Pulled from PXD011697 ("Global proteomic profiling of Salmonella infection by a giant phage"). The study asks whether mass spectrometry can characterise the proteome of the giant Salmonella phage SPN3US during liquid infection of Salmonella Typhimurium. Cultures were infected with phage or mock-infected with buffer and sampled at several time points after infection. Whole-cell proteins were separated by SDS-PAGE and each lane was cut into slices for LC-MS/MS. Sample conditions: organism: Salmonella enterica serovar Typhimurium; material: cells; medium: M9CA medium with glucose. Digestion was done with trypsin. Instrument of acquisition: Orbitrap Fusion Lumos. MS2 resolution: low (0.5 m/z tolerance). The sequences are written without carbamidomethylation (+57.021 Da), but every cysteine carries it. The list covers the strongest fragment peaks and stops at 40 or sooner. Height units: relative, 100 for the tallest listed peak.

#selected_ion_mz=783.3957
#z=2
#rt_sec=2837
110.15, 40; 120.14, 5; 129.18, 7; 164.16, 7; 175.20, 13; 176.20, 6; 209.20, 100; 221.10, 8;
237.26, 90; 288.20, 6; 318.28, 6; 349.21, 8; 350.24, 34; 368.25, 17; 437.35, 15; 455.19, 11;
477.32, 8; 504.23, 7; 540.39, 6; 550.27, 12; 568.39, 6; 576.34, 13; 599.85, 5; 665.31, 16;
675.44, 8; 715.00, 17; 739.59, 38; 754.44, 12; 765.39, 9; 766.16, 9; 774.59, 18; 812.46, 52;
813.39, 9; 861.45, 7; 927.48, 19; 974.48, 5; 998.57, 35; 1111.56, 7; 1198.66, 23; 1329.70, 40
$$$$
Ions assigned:
175.20,y(1) +R
349.21,y(3) +SS
477.32,y(4) +Q
576.34,y(5) +V
675.44,y(6) +V
812.46,y(7) +H
927.48,y(8) +D
998.57,y(9) +A
1111.56,y(10) +I
1198.66,y(11) +S
599.85,y(11)^2
1329.70,y(12) +M
665.31,y(12)^2
715.00,y(13)^2 +V
237.26,b(2) +HV
368.25,b(3) +M
455.19,b(4) +S
568.39,b(5) +I
754.44,b(7) +AD
350.24,b(3)-18
550.27,b(5)-18
209.20,a(2)
540.39,a(5)
437.35,b(4)-18 or b(8)-18^2
774.59,p-18^2
813.39,y(7) iso1
Sequence: HVMSIADHVVQSSR
P(correct): 0.99
Mods: none; Elemental formula: C65H108N22O21S; Mass error: -0.7 ppm; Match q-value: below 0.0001; Observed mass: 1564.777 Da; Residues the ladder does not order: none